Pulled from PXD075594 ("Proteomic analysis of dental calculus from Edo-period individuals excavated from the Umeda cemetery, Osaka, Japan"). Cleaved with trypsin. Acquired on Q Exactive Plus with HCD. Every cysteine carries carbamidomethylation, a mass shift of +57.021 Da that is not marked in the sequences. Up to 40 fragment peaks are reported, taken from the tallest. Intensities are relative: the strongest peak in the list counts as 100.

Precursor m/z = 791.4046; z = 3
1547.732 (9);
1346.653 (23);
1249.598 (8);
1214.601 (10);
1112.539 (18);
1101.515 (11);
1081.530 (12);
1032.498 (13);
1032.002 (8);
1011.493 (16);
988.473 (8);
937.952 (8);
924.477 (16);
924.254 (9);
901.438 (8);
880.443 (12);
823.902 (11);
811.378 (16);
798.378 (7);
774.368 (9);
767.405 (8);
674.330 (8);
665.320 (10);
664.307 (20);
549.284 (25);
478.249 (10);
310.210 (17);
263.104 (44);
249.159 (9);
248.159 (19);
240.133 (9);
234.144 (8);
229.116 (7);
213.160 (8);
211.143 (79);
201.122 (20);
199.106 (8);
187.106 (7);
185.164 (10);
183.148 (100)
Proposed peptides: {"PIVSTDIVSNPHTSIFDATETK": "secure"}
Molecular formula: C104H166N26O37; Theoretical neutral mass: 2371.1907 Da; Precursor error: +0.5 ppm; Cleavages seen: 16 of 21; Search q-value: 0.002; Observed mass: 2371.192 Da; Termini: one end was not made by the enzyme; Stretches of unproven order: P1-I2, S9-N10, S14-I15, T19-E20, T21-K22
Fragment matches:
- a2, 183.15
- b2, 211.14
- y5, 549.28
- y12, 1346.65
- y6, 664.31
- internal SI, 201.12
- y2, 248.16
- y10, 1112.54
- b3, 310.21
- y7, 811.38
- y9, 1011.49
- y19 2+ M+1, 1032.50
- y20 2+, 1081.53
- y16 2+, 880.44
- y15 2+, 823.90
- y4, 478.25
- y12-NH3 2+, 665.32
- internal IV-CO, 185.16
- y14, 1547.73
- y14 2+, 774.37
- y17 2+, 937.95
- y18 2+, 988.47
- y11, 1249.60
- internal IV, 213.16
- y19 2+, 1032.00
- internal VS, 187.11
- internal DI, 229.12